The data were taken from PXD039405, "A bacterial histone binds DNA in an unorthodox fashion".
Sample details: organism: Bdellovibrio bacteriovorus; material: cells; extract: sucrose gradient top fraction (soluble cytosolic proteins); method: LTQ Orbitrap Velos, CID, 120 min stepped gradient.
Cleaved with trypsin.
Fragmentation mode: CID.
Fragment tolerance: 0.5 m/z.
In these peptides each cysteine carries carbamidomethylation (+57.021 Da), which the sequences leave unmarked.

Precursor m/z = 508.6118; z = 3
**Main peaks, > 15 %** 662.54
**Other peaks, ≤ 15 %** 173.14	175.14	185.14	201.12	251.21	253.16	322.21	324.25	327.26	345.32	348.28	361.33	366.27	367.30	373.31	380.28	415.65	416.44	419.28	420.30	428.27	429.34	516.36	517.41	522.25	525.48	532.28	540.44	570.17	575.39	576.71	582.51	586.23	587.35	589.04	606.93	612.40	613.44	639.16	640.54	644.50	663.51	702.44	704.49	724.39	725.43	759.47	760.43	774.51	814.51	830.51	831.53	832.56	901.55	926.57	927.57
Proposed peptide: TVFIHPPSIDELR [0.95]
Chemical formula: C70H110N18O20
Error: -0.5 ppm
Matched intensity: 54%
Backbone bonds with an ion: 3 of 12
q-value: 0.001
Protein: Guanylate kinase (gmk, P60549)
Observed mass: 1522.814 Da
Residues whose order the peaks leave open: T1-V2, I4-H5, P6-R13
Peak assignments:
mz,ion
173.14,a2
201.12,b2
589.04,y10++
662.54,y11++
926.57,y8
927.57,y8 13C